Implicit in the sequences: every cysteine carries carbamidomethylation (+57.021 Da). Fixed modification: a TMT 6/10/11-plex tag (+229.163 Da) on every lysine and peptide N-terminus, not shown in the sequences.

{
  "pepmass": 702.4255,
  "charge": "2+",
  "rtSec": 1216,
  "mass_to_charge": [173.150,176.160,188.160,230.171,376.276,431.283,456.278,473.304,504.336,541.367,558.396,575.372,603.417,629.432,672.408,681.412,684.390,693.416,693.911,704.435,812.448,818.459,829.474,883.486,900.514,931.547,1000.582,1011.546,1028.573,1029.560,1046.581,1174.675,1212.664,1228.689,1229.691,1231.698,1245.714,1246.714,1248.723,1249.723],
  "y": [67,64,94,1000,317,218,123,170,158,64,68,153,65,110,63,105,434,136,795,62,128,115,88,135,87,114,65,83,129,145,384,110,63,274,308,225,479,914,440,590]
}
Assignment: SRIDQAQK
Certainty: almost certain, 98%
Error: +4.7 ppm | Bonds covered: 5 of 7 | Protein: Troponin T, fast skeletal muscle (Tnnt3, Q9QZ47) | Position in protein: 247-254 | Taxon: Mus musculus | Measured neutral mass: 1402.836 Da
Fragment annotation: intact tag at 230.171 | y1 at 376.276 | b2-NH3 at 456.278 | b2 at 473.304 | y2 at 504.336 | a3 at 558.396 | y3 at 575.372 | b4-NH3 at 684.390 | precursor-H2O(2+) at 693.416 | precursor-NH3(2+) at 693.911 | b5-NH3 at 812.448 | y5 at 818.459 | b5 at 829.474 | b6-NH3 at 883.486 | b6 at 900.514 | y6 at 931.547 | a7 at 1000.582 | b7-NH3 at 1011.546 | b7 at 1028.573

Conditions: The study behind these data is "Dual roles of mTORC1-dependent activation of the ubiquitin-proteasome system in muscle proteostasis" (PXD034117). Species sampled: Mus musculus. Peptides were generated by digestion with trypsin. Data acquired on Q Exactive HF.